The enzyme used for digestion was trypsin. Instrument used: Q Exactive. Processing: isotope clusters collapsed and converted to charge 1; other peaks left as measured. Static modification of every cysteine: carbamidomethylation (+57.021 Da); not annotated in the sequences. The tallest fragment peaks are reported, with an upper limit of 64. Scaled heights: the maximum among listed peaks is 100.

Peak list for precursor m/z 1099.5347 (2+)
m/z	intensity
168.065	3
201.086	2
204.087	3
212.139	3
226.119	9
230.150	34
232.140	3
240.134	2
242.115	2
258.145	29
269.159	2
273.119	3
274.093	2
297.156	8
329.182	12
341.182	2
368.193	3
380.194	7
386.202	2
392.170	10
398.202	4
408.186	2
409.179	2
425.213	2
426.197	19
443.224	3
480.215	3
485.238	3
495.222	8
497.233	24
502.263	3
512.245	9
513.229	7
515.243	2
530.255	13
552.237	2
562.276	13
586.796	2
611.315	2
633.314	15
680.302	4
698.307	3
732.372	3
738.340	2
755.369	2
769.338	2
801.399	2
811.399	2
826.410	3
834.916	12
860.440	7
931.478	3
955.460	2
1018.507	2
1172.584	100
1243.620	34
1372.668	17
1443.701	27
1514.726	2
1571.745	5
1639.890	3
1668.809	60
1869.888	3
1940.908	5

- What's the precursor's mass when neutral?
  Result 2197.055 Da; calc: (m/z − 1.00728) × 2.

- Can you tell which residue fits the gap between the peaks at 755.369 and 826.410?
  That is a gap of 71.041, so it matches alanine (A) (residue mass 71.037).

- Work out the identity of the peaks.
  201.09  AE internal
226.12  PGA internal
230.15  a3
232.14  y2
240.13  b3-H2O
242.12  GSP internal
258.15  b3
273.12  AGGS internal
297.16  PGAA internal
329.18  b4
368.19  b5-H2O
386.20  b5
392.17  y3
425.21  b6-H2O
426.20  PGAAE internal
443.22  b6
497.23  PGAAEA internal
502.26  a7
512.25  b7-H2O
530.26  b7
562.28  y5
586.80  y12^2
633.31  y6
755.37  b10
826.41  b11
834.92  y18^2
860.44  y8
931.48  y9
1018.51  y10
1172.58  y12
1243.62  y13
1372.67  y14
1443.70  y15
1514.73  y16
1571.75  y17
1668.81  y18
1869.89  y21
1940.91  y22

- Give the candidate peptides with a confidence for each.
  GSLAGGSPGAAEAPGSAQVAGLCGR (confidence 99%)

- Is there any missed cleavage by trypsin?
  No, none.

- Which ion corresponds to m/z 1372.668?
  m/z 1372.668: y14, the last 14 residues (EAPGSAQVAGLCGR), charge 1+.

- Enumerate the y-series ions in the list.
  y2, y3, y5, y6, y8, y9, y10, y12, y13, y14, y15, y16, y17, y18, y21 and y22.